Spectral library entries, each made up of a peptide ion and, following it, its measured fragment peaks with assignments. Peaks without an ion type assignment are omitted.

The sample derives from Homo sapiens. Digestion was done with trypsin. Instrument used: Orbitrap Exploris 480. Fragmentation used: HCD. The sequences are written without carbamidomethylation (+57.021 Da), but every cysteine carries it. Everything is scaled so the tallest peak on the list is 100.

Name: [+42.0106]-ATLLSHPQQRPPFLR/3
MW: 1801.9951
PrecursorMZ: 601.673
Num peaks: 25
110.071 8 imm. H
120.081 34 imm. F
175.119 15 y1
215.103 24 b2
225.098 4 internal SH
300.192 7 a3
310.175 16 b3-18
328.185 24 b3
441.269 8 b4
492.609 8 y12^3+
530.309 8 y13^3+
561.312 5 y9-17^2+
563.988 15 y14^3+
569.827 48 y9^2+
595.668 11 p-18^3+
596.003 16 p-17^3+
629.373 6 y5
638.358 19 y10^2+
638.860 27 y10^2+ isotope
673.370 6 y11-17^2+
681.872 100 y11^2+
738.415 77 y12^2+
794.954 19 y13^2+
845.486 5 y14^2+
845.984 7 y14^2+ isotope
P(correct): 99%

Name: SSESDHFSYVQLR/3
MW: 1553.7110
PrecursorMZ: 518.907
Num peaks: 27
110.070 43 imm. H
120.080 46 imm. F
136.075 31 imm. Y
147.076 78 a2
157.059 12 b2-18
158.091 8 y1-17
175.071 48 b2
175.118 25 y1
189.085 10 internal SE-28
217.079 10 internal SE
285.131 11 internal HF
286.100 15 b3-18
288.201 15 y2
340.121 14 internal SDH
416.258 44 y3
515.328 26 y4
525.275 35 y8^2+
617.296 13 y10-18^2+
626.303 48 y10^2+
678.389 26 y5
681.821 67 y11-18^2+
690.828 70 y11^2+
725.339 14 y12-18^2+
725.833 15 y12-17^2+
734.344 52 y12^2+
765.421 100 y6
912.489 65 y7
P(correct): 99%